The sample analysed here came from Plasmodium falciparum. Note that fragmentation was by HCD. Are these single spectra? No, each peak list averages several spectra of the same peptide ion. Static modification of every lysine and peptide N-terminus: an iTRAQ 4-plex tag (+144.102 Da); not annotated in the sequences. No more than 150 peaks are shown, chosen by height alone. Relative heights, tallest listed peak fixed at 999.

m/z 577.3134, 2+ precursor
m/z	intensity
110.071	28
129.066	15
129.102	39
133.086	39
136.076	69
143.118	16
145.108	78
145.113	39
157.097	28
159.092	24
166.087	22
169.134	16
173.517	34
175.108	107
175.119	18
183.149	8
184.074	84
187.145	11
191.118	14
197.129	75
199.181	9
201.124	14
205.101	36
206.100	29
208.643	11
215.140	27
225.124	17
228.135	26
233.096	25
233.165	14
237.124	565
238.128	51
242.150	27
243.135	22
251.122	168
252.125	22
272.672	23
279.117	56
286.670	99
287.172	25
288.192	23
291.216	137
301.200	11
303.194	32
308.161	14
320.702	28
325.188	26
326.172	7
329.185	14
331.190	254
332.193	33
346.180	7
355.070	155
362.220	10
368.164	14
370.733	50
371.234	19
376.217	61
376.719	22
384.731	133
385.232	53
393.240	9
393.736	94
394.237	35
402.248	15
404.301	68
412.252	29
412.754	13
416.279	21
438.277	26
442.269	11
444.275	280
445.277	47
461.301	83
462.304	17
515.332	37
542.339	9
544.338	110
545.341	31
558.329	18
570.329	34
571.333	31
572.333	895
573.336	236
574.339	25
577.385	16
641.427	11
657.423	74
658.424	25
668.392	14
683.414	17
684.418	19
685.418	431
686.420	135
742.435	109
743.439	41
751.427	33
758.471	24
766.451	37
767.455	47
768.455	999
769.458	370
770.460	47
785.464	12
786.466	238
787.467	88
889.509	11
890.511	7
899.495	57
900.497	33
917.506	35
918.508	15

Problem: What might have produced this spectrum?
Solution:
1) WLQLTMFA (0.99)

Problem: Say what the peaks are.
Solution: 145.108: whole tag, 159.092: Imm-W, 187.145: LT-28 internal, 197.129: LT-18 internal, 205.101: TM-28 internal, 215.140: LT internal, 233.096: TM internal, 237.124: y2, 238.128: y2 13C, 242.150: LQ internal, 251.122: MF-28 internal, 252.125: MF-28 internal 13C, 279.117: MF internal, 303.194: a1, 331.190: b1, 332.193: b1 13C, 346.180: LTM internal, 368.164: y3, 416.279: a2, 444.275: b2, 445.277: b2 13C, 544.338: a3, 545.341: a3 13C, 572.333: b3, 573.336: b3 13C, 574.339: b3 13C2, 657.423: a4, 658.424: a4 13C, 668.392: b4-17, 685.418: b4, 686.420: b4 13C, 758.471: a5, 768.455: b5-18, 769.458: b5-18 13C, 770.460: b5-18 13C2, 786.466: b5, 787.467: b5 13C, 889.509: a6, 890.511: a6 13C, 899.495: b6-18, 900.497: b6-18 13C, 917.506: b6, 918.508: b6 13C